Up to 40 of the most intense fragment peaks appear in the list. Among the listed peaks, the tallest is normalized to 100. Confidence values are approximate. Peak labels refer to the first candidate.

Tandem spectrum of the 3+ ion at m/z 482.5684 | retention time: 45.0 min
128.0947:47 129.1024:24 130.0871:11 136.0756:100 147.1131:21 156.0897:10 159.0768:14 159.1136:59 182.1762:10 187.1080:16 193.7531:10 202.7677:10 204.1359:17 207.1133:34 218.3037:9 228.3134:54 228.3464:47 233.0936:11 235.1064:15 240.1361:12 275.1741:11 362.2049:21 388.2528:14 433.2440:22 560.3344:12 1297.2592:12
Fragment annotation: 129.1024 is y1-H2O, 130.0871 is y1-NH3, 136.0756 is imm Y, 147.1131 is y1, 207.1133 is a2, 235.1064 is b2, 275.1741 is y2, 388.2528 is y3, 560.3344 is y5
Top hit: AYYSASDQTALQK
Assignment confidence: fairly confident, 90%
Alternatives: none in contention
Modifications: none
Elemental formula: C63H96N16O23
Calculated mass: 1444.6834 Da
Mass error: -0.0 ppm
Matched intensity: 39%
Taxon: Kingella kingae

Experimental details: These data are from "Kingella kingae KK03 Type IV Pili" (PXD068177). Biological source: Kingella kingae PYKK081. Sample details: strain: KK03; genotype: wild type; material: purified type IV pili; medium: chocolate agar. Enzyme used for proteolysis: trypsin. Which instrument? Orbitrap Exploris 480.